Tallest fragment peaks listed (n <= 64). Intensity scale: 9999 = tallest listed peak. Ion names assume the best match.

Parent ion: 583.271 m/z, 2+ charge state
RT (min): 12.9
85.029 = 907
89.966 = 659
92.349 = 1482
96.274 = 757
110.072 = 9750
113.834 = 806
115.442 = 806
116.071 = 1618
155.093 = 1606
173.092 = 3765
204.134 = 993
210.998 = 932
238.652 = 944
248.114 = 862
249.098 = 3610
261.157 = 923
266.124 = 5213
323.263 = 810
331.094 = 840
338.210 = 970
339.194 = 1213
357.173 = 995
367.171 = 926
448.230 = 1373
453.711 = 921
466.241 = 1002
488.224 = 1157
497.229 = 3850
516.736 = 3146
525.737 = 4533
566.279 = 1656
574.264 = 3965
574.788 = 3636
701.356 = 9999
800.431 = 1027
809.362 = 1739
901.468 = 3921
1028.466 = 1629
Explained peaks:
- y1 +P, 116.071
- y2 +G, 173.092
- y4 +PS, 357.173
- y11, 1028.466
- b8, 809.362
- b9^2+ +P, 453.711
- b10^2+ +S, 497.229
- b11^2+ +G, 525.737
- b10-H2O^2+, 488.224
- b11-H2O^2+, 516.736
- prec-H2O^2+, 574.264
- imm. H, 110.072
Proposed sequence: HGNRGETGPSGP
Confidence: likely, 75%
Neutral mass: 1164.527 Da

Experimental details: organism=Homo sapiens. Sample details: material: nasal mucosa tissue; clinical group: chronic rhinosinusitis. Proteins were digested with trypsin. Acquisition: HCD on Q Exactive HF.